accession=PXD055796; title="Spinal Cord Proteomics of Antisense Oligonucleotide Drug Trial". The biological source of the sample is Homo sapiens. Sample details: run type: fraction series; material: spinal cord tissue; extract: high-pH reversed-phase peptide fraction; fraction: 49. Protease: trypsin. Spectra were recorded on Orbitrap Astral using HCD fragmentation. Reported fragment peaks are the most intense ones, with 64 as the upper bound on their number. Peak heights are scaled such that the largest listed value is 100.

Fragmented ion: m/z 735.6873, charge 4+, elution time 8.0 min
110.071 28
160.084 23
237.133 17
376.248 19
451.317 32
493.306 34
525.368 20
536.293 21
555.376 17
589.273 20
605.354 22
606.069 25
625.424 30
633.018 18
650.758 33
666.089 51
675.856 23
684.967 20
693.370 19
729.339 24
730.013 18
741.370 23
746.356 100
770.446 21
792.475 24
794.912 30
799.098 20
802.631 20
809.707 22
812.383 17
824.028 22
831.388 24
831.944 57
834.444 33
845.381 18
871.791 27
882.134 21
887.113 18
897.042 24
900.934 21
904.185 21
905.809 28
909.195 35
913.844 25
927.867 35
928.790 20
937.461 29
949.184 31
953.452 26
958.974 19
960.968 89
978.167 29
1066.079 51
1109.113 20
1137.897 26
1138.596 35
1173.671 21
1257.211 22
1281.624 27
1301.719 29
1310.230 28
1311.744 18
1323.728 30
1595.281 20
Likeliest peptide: [TMTpro]-AGIK[TMTpro]VTVAGLAGK[TMTpro]DPVQC[Carbamidomethyl]SR (confidence 90%)
PTMs: a TMTpro tag on the N-terminus, a TMTpro tag on K4, a TMTpro tag on K13 and carbamidomethylation on C18
Chemical formula: C110[13C]21H226N30[15N]6O36S
Cleavages seen: 5 of 19
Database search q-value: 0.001
Neutral mass: 2938.720 Da
Order taken from the database: G2-V7, A8-A11, K13-D14, P15-R20
Marked peaks: b1 at 376.25, y9^2+ at 675.86, y6 at 746.36, b12^2+ at 824.03, y13^2+ at 831.94